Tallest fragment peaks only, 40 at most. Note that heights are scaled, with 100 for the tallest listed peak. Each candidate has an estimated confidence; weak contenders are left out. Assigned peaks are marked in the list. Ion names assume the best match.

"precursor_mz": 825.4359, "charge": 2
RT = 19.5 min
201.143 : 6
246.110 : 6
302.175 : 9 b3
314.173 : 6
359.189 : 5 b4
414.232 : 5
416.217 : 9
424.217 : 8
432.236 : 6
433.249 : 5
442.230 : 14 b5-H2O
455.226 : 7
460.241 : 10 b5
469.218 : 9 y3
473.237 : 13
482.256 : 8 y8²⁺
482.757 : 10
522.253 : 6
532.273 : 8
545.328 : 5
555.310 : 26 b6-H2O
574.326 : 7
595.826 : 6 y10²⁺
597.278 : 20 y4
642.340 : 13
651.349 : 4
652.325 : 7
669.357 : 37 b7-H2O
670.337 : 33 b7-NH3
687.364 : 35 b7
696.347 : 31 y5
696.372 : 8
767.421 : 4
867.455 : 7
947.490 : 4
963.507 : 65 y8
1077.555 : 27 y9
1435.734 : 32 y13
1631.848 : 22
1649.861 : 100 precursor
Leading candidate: TLSGTINPGLVQM[Oxidation]FR
Conf.: almost certain, 99%
Calculated mass: 1648.8607 Da
Mass error: -2.1 ppm
Intensity explained: 73%
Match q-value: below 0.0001
Species: Akkermansia muciniphila
Residues whose order the peaks leave open: T1-L2, P8-L10, M13-R15

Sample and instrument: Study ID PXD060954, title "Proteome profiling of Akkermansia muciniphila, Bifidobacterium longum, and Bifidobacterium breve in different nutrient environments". The sample comes from Akkermansia muciniphila ATCC BAA-835. Peptides were generated by digestion with trypsin. The instrument was timsTOF Pro.